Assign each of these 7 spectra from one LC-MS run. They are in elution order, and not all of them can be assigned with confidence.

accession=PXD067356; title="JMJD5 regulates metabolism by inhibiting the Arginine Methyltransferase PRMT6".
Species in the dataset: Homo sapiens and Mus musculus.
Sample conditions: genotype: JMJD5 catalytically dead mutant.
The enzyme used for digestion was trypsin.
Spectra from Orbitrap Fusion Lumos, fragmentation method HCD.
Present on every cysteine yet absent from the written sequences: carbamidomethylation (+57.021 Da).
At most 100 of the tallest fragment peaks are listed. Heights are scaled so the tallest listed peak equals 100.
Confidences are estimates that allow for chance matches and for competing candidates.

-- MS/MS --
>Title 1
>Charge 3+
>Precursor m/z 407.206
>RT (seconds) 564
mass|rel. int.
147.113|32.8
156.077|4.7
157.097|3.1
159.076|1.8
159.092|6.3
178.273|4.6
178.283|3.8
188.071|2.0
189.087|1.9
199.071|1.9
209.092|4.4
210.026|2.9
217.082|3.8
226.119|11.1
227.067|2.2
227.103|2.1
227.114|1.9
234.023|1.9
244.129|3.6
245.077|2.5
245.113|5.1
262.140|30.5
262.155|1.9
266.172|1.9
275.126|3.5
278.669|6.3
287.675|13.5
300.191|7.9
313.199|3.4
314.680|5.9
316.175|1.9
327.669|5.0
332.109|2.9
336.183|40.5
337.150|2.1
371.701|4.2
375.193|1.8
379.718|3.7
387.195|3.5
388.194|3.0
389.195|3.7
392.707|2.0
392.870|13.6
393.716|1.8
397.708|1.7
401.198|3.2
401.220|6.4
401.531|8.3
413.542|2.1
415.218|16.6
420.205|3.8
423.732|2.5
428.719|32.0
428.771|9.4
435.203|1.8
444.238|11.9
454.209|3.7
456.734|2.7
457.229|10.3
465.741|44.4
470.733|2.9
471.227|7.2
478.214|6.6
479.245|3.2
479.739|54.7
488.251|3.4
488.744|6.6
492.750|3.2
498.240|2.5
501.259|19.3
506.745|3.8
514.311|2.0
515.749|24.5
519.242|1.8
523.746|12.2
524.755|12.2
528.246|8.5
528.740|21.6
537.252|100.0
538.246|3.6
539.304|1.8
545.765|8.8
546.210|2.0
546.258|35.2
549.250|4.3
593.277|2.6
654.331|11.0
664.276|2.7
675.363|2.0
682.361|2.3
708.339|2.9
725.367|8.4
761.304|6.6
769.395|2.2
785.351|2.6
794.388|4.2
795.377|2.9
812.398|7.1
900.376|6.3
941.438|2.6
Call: [Carbamyl]-IRSRDASEDK, probability 85% or other, probability 15%
Interpreted peaks:
ion	m/z
y1+	147.113
b1+	157.097
int AS	159.076
int SE-CO	189.087
int SE-H2O	199.071
int SE	217.082
int ED-H2O	227.067
y2-H2O+	244.129
int ED	245.077
y2-NH3+	245.113
y2+	262.140
y5++	275.126
b4++	278.669
b2+	313.199
b5-NH3++	327.669
int SED	332.109
b5++	336.183
b6++	371.701
p-H2O+++	401.198
p-NH3+++	401.531
b7++	415.218
y8++	454.209
b8-H2O++	470.733
b8-NH3++	471.227
y4+	478.214
b8++	479.739
y9-NH3++	523.746
b9-H2O++	528.246
b9-NH3++	528.740
b9++	537.252
b4-NH3+	539.304
y5+	549.250
b5-NH3+	654.331
y6+	664.276
b6-NH3+	725.367
b7-NH3+	812.398
b8-NH3+	941.438

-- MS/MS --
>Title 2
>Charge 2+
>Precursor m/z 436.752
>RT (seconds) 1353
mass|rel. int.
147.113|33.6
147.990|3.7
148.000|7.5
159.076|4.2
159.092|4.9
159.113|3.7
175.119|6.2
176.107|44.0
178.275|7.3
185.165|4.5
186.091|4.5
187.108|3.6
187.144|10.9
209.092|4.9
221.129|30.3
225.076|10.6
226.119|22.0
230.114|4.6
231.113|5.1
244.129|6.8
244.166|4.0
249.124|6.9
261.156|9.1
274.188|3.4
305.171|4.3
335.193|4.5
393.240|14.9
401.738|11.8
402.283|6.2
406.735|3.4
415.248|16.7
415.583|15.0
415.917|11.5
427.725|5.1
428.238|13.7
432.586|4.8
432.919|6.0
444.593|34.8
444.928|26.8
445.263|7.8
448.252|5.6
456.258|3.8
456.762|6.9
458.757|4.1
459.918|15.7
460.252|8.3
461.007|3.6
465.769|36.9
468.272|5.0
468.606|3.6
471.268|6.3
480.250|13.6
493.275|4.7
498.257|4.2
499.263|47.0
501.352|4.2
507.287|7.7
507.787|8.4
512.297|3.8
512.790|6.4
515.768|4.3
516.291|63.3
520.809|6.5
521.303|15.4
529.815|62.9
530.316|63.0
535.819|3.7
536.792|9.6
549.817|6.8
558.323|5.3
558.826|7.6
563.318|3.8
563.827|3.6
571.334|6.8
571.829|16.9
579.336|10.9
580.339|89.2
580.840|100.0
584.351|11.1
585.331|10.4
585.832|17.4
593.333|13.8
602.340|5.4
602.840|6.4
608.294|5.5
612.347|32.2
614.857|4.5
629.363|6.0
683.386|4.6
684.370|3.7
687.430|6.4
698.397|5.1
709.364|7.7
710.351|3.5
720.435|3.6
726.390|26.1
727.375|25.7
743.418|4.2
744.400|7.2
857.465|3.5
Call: no confident match

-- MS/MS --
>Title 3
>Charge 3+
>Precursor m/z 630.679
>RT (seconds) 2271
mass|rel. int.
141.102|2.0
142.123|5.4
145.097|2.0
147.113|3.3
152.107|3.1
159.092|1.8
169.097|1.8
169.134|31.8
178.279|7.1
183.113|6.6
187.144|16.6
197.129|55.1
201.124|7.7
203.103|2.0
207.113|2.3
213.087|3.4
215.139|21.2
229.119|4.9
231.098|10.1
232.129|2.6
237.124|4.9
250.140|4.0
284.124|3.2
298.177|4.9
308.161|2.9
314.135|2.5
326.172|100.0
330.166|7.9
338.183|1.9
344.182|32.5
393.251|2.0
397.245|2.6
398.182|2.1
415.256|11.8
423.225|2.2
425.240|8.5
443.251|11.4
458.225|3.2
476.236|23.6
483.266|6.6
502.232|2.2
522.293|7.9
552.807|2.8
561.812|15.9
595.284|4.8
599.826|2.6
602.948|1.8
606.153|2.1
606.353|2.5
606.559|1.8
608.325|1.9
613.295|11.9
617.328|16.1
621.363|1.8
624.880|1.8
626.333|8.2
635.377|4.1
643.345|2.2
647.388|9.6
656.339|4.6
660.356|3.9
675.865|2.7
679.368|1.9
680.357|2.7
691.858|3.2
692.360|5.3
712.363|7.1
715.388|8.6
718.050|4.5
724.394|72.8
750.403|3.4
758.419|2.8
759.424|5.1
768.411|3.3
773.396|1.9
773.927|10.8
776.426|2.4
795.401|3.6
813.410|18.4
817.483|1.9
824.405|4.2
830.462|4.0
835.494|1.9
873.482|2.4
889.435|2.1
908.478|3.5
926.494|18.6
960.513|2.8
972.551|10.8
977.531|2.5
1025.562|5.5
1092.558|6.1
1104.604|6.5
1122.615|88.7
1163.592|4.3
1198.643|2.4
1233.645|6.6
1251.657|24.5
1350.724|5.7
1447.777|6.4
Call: unknown

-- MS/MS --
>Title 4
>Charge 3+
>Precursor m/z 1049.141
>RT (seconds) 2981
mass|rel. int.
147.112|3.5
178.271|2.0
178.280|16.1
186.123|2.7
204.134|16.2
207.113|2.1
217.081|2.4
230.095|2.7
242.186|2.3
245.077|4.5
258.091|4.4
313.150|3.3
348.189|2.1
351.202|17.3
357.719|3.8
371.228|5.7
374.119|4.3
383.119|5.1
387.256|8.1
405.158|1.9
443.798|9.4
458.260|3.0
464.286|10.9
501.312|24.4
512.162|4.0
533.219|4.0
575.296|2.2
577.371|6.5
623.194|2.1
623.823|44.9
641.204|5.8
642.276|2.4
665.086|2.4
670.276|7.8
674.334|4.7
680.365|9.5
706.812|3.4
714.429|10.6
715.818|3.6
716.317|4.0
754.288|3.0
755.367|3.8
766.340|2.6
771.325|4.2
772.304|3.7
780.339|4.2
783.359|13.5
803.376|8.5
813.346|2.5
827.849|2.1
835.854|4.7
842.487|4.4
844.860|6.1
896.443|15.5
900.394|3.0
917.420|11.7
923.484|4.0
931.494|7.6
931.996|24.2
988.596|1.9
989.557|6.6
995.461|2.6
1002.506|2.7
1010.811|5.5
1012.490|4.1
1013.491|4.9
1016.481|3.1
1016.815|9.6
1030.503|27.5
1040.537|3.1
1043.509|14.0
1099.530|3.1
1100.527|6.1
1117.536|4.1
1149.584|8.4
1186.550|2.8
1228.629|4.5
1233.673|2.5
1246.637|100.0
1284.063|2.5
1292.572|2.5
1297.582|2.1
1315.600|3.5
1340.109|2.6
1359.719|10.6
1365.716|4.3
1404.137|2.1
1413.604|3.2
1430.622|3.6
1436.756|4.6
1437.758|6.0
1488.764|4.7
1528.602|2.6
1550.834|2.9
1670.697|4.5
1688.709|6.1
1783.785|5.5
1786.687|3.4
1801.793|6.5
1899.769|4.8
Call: KLESSEENLSS[Phospho]EDEELPCFQHLLFGK, probability 90% or KLESSEENLS[Phospho]SEDEELPCFQHLLFGK, probability 5%
Interpreted peaks, assuming the first:
ion	m/z
y1+	147.112
y2-H2O+	186.123
y2+	204.134
int ES	217.081
int PC-CO	230.095
b2+	242.186
int ED	245.077
int PC	258.091
y3+	351.202
y6++	357.719
b3+	371.228
int EDE	374.119
int PCF	405.158
b4+	458.260
y4+	464.286
int PCFQ	533.219
y9++	575.296
y5+	577.371
y10++	623.823
int PCFQH	670.276
b6+	674.334
y11++	680.365
y6+	714.429
b13-H3PO4++	715.818
b13-H3PO4++ iso1	716.317
b14-H3PO4++	780.339
int PCFQHL	783.359
b7+	803.376
y7+	842.487
b15-H3PO4++	844.860
b8-NH3+	900.394
b8+	917.420
y8+	989.557
a9+	1002.506
b9-H2O+	1012.490
b9-H2O+ iso1	1013.491
p-H3PO4+++	1016.481
p-H3PO4+++ iso1	1016.815
b9+	1030.503
b10-H2O+	1099.530
b10+	1117.536
y9+	1149.584
b11-H3PO4+	1186.550
y10+	1246.637
b22-H3PO4++	1292.572
b12-H3PO4+	1315.600
y11+	1359.719
b13-H3PO4+	1430.622
y12+	1488.764
b13+	1528.602
b15-H3PO4+	1688.709
b15+	1786.687
b16-H3PO4+	1801.793
b16+	1899.769

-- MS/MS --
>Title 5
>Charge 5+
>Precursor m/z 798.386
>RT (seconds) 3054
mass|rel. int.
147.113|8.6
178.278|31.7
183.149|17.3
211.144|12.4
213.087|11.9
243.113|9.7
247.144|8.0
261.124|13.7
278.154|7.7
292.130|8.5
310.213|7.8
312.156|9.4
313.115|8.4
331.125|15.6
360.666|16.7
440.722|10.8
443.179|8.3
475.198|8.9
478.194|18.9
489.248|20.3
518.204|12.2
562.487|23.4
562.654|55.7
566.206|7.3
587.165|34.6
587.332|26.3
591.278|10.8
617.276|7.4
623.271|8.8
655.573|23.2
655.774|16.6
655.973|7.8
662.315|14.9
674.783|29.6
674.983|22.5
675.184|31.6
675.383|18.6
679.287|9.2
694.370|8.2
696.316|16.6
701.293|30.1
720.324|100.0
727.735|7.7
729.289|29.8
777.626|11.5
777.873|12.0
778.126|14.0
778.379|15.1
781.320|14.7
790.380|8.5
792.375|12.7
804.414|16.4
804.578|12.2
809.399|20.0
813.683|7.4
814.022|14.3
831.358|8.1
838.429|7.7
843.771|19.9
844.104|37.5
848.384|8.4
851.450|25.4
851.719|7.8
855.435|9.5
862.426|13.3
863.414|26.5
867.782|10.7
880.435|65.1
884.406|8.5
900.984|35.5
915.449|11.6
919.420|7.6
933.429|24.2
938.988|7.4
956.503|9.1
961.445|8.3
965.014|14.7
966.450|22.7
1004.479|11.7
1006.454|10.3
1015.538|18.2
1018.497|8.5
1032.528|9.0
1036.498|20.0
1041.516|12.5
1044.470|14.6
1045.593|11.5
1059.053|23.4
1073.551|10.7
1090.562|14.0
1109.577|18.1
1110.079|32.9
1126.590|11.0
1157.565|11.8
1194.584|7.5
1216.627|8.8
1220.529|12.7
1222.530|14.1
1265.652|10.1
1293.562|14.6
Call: QGMHELLAPIVFVLHCDHQAFLHASESAQPSEEMK selected as M+1, probability 98%
Interpreted peaks:
ion	m/z
y1+	147.113
y2-NH3+	261.124
y2+	278.154
int PIV	310.213
y6++	360.666
b8++	440.722
int PSEE	443.179
b9++	489.248
b5-NH3+	566.206
y5+	623.271
b6-NH3+	679.287
b6+	696.316
y6+	720.324
b7-NH3+	792.375
b7+	809.399
y21+++	813.683
y21+++ iso1	814.022
y7-NH3+	831.358
y7+	848.384
b8-H2O+	862.426
b8-NH3+	863.414
b8+	880.435
y23+++	884.406
y8+	919.420
y24+++	933.429
y25+++	966.450
y9+	1006.454
y27+++	1036.498
b10-NH3+	1073.551
y11+	1222.530
y12+	1293.562

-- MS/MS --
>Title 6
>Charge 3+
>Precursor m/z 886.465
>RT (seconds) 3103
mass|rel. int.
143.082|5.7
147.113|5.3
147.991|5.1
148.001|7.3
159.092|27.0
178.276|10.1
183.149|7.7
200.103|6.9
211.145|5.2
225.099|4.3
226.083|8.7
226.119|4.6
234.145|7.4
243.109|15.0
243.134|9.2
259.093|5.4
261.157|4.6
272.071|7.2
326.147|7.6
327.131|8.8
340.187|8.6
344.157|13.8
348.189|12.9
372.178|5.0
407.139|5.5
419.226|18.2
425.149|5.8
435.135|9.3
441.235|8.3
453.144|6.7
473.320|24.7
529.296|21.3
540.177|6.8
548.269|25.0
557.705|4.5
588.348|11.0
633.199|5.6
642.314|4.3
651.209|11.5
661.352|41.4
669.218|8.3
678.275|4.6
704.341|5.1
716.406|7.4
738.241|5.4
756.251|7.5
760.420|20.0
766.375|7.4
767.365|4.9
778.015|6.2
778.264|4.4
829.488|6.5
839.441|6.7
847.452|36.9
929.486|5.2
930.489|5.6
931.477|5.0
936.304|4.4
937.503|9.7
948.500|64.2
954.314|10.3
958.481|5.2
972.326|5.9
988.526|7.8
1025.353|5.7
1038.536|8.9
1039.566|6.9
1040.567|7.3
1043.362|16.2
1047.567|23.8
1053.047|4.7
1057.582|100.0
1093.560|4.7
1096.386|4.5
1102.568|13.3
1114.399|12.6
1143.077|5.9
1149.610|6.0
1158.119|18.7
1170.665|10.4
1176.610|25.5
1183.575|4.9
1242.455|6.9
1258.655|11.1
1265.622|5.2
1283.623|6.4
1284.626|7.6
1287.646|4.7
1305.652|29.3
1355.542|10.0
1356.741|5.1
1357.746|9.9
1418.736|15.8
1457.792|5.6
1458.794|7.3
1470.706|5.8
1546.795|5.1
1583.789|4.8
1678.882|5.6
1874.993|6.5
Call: QNTPLETPVGYTWIPMLQN[Deamidated]GRLK, probability 99%
Interpreted peaks:
ion	m/z
y1+	147.113
W immonium	159.092
b2-H2O+	225.099
b2-NH3+	226.083
b2+	243.109
b3-H2O+	326.147
b3-NH3+	327.131
int PLE	340.187
b3+	344.157
int TPLE	441.235
y4+	473.320
y9++	529.296
y5+	588.348
int PVGYTW	704.341
y6+	716.406
b7-H2O+	766.375
b7-NH3+	767.365
y7+	829.488
y14++	839.441
y16++	937.503
y9-NH3+	1040.567
y9+	1057.582
y10+	1170.665
b11-NH3+	1183.575
b12-H2O+	1283.623
b12-H2O+ iso1	1284.626
y11+	1356.741
y12+	1457.792
y12+ iso1	1458.794
b13-NH3+	1470.706
b14-NH3+	1583.789

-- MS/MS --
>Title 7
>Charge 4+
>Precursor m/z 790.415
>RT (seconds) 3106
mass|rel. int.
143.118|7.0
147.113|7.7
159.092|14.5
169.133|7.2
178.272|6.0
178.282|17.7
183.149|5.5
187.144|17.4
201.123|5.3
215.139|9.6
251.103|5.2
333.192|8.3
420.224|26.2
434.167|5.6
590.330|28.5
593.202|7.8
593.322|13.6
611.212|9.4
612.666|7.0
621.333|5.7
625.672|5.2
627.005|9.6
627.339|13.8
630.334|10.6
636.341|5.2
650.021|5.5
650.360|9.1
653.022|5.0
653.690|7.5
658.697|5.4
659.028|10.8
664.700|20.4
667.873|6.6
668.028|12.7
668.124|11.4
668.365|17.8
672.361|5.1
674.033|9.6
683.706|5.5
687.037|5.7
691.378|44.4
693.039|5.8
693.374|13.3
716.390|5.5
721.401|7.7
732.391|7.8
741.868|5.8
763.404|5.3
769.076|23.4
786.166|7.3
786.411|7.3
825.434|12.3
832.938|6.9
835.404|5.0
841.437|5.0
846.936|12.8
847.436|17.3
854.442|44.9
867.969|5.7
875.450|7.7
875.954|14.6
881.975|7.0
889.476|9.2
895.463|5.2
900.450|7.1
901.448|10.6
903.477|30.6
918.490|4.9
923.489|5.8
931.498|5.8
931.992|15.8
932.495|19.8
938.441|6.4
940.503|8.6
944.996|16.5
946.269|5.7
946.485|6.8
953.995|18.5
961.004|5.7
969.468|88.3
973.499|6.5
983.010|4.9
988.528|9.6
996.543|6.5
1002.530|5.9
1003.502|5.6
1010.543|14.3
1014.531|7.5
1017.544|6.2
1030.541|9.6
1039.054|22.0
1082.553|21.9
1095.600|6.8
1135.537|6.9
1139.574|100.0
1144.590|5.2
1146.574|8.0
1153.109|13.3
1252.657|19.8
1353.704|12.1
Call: [Carbamyl]-IWTDRPERPCKPLLTLGLDYTGISWK, probability 45% or other, probability 55%
Interpreted peaks:
ion	m/z
y1+	147.113
W immonium	159.092
int LT-CO	187.144
int IS	201.123
int LT	215.139
y2+	333.192
y3+	420.224
y5+	590.330
b15+++	636.341
b16+++	674.033
y6+	691.378
b17+++	693.039
b17+++ iso1	693.374
b11++	741.868
b19+++	769.076
p-NH3++++	786.166
p-NH3++++ iso1	786.411
b13++	846.936
b13++ iso1	847.436
y7+	854.442
b14++	903.477
b15-H2O++	944.996
b15++	953.995
y8+	969.468
b16++	1010.543
b17-NH3++	1030.541
b17++	1039.054
y9+	1082.553
b18++	1095.600
y10+	1139.574
b19-NH3++	1144.590
b19++	1153.109
y11+	1252.657
y12+	1353.704